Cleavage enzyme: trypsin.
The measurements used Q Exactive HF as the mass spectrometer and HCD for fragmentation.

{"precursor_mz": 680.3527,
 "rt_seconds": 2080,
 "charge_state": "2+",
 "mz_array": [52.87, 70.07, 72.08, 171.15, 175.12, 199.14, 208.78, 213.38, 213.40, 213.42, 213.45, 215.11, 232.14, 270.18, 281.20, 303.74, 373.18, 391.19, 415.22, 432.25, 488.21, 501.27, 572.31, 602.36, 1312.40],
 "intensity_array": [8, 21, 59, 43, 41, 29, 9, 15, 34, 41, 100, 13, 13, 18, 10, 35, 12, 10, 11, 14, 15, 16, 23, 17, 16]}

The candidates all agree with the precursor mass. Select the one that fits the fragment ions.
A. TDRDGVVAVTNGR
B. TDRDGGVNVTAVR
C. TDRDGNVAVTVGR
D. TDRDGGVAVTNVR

C = TDRDGNVAVTVGR.

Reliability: confident, 99%
Ions assigned: y1+ 175.12; y2+ 232.14; y4+ 432.25; y6+ 602.36; y11++ 572.31; b3+ 373.18; b4+ 488.21; y2-NH3+ 215.11; internal-VAV 270.18; Imm-V 72.08